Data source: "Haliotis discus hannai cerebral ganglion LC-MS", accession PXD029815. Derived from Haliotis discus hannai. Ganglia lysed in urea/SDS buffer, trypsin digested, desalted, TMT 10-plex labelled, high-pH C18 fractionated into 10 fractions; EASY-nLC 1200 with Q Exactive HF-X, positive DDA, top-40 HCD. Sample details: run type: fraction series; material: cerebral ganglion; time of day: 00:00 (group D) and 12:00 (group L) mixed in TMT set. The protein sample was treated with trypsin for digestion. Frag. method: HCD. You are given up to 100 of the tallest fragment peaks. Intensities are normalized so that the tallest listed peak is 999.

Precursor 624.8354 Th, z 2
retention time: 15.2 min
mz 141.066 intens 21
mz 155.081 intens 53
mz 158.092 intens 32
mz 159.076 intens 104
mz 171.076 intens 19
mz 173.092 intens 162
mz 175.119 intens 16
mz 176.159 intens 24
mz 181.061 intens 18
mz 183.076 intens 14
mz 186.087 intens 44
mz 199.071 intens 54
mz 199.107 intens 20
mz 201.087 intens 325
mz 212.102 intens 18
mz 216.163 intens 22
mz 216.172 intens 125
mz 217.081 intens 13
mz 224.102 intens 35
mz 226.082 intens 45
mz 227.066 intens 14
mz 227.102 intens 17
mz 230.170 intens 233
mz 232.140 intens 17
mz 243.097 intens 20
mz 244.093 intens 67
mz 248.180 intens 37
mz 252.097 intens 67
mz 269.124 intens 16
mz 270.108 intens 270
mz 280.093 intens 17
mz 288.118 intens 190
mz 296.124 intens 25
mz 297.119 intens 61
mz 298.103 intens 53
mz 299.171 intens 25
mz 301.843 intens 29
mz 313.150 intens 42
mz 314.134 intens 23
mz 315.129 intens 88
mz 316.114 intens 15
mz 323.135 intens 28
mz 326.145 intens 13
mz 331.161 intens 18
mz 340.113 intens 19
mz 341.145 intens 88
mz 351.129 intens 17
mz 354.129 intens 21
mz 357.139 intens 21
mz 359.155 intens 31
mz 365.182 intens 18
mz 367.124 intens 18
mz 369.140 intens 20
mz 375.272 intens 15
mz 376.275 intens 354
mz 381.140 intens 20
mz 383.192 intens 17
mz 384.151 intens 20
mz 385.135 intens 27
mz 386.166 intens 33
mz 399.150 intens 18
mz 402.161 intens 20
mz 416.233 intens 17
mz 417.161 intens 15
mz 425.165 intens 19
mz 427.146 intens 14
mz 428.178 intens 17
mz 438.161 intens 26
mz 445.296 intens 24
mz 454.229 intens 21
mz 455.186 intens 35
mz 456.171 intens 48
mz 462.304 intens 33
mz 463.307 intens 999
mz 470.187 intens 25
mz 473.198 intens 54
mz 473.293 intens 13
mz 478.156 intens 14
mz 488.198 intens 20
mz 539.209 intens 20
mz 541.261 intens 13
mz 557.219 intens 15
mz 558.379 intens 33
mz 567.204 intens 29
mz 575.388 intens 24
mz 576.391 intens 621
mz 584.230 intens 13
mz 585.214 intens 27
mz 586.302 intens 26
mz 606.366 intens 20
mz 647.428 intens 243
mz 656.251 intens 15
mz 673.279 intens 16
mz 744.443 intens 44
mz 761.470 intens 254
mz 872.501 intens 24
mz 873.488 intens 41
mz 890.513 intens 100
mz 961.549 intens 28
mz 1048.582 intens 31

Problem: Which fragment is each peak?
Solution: 376.275 y1; 463.307 y2; 576.391 y3; 647.428 y4; 761.470 y5; 890.513 y6; 961.549 y7; 1048.582 y8; 201.087 b2; 288.118 b3; 359.155 b4; 488.198 b5; 673.279 b7; 445.296 y2-H2O; 558.379 y3-H2O; 744.443 y5-NH3; 872.501 y6-H2O; 873.488 y6-NH3; 183.076 b2-H2O; 270.108 b3-H2O; 341.145 b4-H2O; 470.187 b5-H2O; 584.230 b6-H2O; 585.214 b6-NH3; 656.251 b7-NH3; 173.092 a2; 331.161 a4; 141.066 internal-SA-H2O; 158.092 internal-NA-CO; 159.076 internal-SA; 186.087 internal-NA; 199.071 internal-ES-H2O; 217.081 internal-ES; 226.082 internal-EN-H2O; 244.093 internal-EN; 297.119 internal-AEN-H2O; 299.171 internal-NAL; 315.129 internal-AEN; 386.166 internal-AENA; 402.161 internal-SAEN; 417.161 internal-ESAE; 230.170 cleaved tag

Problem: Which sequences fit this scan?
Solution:
1) AESAENALSK[TMT6plex] (0.99)

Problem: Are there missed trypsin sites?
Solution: No site was missed.

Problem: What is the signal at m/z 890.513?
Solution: m/z 890.513 is assigned as y6, that is, the last 6 residues (ENALSK), charge 1+.

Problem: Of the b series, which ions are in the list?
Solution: b2, b3, b4, b5 and b7.

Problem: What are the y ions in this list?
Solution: y1, y2, y3, y4, y5, y6, y7 and y8.